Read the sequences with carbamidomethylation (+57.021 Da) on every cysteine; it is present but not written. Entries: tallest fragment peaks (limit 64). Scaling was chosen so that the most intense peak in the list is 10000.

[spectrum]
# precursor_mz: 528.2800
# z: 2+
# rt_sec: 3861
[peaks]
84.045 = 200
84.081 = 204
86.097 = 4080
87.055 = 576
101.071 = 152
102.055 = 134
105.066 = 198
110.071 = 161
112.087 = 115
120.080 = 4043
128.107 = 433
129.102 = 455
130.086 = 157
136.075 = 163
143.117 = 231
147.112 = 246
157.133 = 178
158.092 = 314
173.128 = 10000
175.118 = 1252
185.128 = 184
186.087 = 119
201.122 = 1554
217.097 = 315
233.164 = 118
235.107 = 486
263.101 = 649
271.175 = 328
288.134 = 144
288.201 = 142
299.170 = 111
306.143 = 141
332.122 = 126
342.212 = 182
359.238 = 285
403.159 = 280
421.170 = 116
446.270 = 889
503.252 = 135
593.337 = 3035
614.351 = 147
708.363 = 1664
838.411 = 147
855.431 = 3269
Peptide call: SIFDFSAIR
Probability: 99%
Chemical formula: C49H74N12O14; Mass error: +0.7 ppm; Intensity explained: 89%; Bond coverage: 7 of 8; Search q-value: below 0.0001; Source protein: UDP-Glucose-Pyrophosphorylase/Phosphoglucomutase (UGP/PGM, B7GE51); Location: 677-685; Order not fixed by the main ion series: S1-I2
Fragment assignments: a(2) at 173.128, imm(L/I) at 86.097, imm(F) at 120.080, y(7) at 855.431, y(5) at 593.337, y(6) at 708.363, b(2) at 201.122, y(1) at 175.118, y(4) at 446.270, int FD at 263.101, int FS at 235.107, y(2)-NH3 at 271.175, int FS-H2O at 217.097, y(1)-NH3 at 158.092, y(3) at 359.238, int AI at 185.128, y(3)-NH3 at 342.212, int AI-CO at 157.133, y(7)-NH3 at 838.411, int FSA-H2O at 288.134, y(2) at 288.201, int FSA at 306.143, int DFSA at 421.170, imm(R-NH3) at 112.087

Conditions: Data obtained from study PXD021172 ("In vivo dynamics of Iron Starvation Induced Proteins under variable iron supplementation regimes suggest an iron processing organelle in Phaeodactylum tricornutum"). Origin (species): Phaeodactylum tricornutum. Digested with trypsin. What were the spectra measured on? Q Exactive Plus.